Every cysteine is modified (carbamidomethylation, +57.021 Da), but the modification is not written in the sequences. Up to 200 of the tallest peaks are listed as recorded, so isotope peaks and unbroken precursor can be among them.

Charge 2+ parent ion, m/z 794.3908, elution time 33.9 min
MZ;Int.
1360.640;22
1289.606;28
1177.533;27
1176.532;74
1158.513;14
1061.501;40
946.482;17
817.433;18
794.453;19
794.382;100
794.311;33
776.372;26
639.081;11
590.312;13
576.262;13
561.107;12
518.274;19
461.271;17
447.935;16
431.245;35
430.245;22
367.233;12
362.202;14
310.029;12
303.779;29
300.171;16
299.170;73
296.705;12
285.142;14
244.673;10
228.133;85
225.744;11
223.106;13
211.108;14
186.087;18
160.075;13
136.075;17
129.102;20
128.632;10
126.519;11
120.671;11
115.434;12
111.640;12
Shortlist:
* INALDN(+0.98)EVQEVNTK (firm)
Elemental formula: C66H110N18O27; Mass error: -7.4 ppm; Cleavages seen: 9 of 13; Protein: Major antigen-like (LOC116302485, A0A6P8ILG1); Precursor neutral mass: 1586.767 Da; Residues whose order the peaks leave open: I1-N2, V8-Q9, N12-K14
Annotated peaks:
| m/z | ion |
|---|---|
| 129.102 | y1-H2O |
| 186.087 | internal NA |
| 211.108 | b2-NH3 |
| 228.133 | b2 |
| 299.170 | b3 |
| 300.171 | b3 M+1 |
| 362.202 | y3 |
| 461.271 | y4 |
| 590.312 | y5 |
| 817.433 | y7 |
| 946.482 | y8 |
| 1061.501 | y9 |
| 1158.513 | y10-H2O |
| 1176.532 | y10 |
| 1177.533 | y10 M+1 |
| 1289.606 | y11 |
| 1360.640 | y12 |

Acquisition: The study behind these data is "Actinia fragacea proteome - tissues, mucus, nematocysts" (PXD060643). This one is from Actinia fragacea. Proteome survey of the sea anemone Actinia fragacea, comparing the venomous nematocyst extract with four tissues (acrorhagi, tentacles, mesenteric filaments, column) and mucus secretion. Nematocysts were isolated from pooled tentacles of specimen batches, and tissues and mucus were dissected from three specimens, to catalogue toxins, antimicrobial peptides and other bioactive proteins. The protease here was trypsin. Mass spectrometer Q Exactive HF, fragmentation HCD.